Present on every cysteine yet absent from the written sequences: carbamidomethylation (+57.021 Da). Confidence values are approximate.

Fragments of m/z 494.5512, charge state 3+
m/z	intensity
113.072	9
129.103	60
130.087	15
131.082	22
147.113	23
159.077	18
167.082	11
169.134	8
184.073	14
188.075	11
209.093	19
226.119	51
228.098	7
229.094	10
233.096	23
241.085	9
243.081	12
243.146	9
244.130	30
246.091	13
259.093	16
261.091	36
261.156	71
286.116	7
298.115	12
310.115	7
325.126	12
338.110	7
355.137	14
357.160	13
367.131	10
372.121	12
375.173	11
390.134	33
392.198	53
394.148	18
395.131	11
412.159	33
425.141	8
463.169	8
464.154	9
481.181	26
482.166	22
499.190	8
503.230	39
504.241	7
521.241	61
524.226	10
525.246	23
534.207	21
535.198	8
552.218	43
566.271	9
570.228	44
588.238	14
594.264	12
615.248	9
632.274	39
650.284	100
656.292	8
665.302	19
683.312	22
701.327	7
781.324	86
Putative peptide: ASSGGGGGGLMEEMNK
Est. probability: 99%
Mods: none
Molecular formula: C57H96N18O24S2
Monoisotopic mass: 1480.6286 Da
Precursor error: +2.1 ppm
Share of listed intensity explained: 64%
Protein: Ena/VASP-like protein (EVL, Q9UI08)
Measured neutral mass: 1480.632 Da
Order not shown by the fragments: A1-S2, S3-G9
Peak assignments:
  650.284 y_5
  781.324 y_6
  261.156 y_2
  521.241 y_4
  129.103 y_1-H2O
  392.198 y_3
  570.228 b_9-H2O
  503.230 y_4-H2O
  632.274 y_5-H2O
  261.091 int. ME
  390.134 int. MEE
  244.130 y_2-NH3
  233.096 int. ME-CO
  147.113 y_1
  131.082 y_2 2+
  683.312 b_10-H2O
  159.077 b_2
  259.093 int. EE
  130.087 y_1-NH3
  588.238 b_9
  246.091 int. MN
  243.081 int. ME-H2O
  372.121 int. MEE-H2O
  375.173 y_3-NH3
  229.094 int. GGGG
  243.146 y_2-H2O
  241.085 int. EE-H2O
  701.327 b_10
  228.098 b_3-H2O

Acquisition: The origin of the sample is Homo sapiens. Protein digestion was performed with trypsin. Fragmentation method: HCD.